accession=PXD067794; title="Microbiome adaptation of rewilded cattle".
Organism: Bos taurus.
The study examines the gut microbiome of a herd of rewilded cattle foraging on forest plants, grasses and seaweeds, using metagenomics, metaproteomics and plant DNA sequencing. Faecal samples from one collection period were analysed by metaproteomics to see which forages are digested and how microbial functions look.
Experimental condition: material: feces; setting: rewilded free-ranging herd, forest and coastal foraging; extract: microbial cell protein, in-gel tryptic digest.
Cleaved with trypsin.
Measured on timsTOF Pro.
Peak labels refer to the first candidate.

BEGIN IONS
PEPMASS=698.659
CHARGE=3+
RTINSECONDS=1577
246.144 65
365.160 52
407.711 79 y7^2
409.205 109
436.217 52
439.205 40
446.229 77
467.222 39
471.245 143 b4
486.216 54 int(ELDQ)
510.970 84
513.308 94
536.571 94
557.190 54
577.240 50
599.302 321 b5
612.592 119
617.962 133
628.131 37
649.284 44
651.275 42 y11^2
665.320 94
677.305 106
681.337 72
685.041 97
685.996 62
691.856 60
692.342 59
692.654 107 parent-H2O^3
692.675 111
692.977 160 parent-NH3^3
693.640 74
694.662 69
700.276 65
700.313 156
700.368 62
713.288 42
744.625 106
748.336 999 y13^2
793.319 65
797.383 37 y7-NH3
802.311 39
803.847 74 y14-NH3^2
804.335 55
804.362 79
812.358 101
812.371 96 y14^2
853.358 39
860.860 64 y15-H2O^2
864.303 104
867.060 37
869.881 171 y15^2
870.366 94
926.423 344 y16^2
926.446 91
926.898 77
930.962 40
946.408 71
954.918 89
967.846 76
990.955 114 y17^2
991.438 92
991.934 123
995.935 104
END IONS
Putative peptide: LELDQPPQDDEDPDSPKR
Confidence in the match: probable
Calculated monoisotopic mass: 2092.9549 Da | Bond coverage: 7 of 17 | Protein: Cathelicidin-1 (CATHL1, P22226) | Position in protein: 58-75 | Neutral mass: 2092.955 Da | Termini: one end was not made by the enzyme | Stretches of unproven order: Q8-E11, D12-R18